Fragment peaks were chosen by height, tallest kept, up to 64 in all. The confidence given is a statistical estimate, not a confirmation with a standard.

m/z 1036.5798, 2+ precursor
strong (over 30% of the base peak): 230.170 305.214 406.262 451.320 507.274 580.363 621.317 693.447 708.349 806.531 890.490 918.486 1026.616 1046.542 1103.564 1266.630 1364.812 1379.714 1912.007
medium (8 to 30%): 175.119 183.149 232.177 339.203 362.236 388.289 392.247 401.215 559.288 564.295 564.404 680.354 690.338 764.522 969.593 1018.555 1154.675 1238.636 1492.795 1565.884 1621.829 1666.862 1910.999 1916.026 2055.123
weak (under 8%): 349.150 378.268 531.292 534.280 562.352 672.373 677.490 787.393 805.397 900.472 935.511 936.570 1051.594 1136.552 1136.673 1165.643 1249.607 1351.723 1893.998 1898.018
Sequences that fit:
* (tmtpro)-SDGGSPIQGYIIEK(tmtpro), confident, 99%
Calculated mass: 2071.1447 Da
Error: +0.2 ppm
Cleavages seen: 13 of 13
Measured neutral mass: 2071.145 Da
Explained peaks: y1 451.320, y2 580.363, y3 693.447, y4 806.531, y5 969.593, y6 1026.616, y7 1154.675, y9 1364.812, y12 1565.884, b1 392.247, b2 507.274, b3 564.295, b4 621.317, b5 708.349, b6 805.397, b7 918.486, b8 1046.542, b9 1103.564, b10 1266.630, b11 1379.714, b12 1492.795, b13 1621.829, y2-H2O 562.352, y7-H2O 1136.673, b5-H2O 690.338, b6-H2O 787.393, b7-H2O 900.472, b10-NH3 1249.607, a5 680.354, a7 890.490, a8 1018.555, a10 1238.636, a11 1351.723, int. PIQ 339.203, int. QGY 349.150, int. PIQGY 559.288, int. PIQGYI 672.373, whole tag 305.214

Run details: The sample material stems from Mus musculus. Recorded for this sample: strain: C57BL/6J; genotype: wild type; mixed in run: ages 6, 15, 24 and 30 months. Proteins were digested with trypsin. The instrument was Orbitrap Fusion Lumos.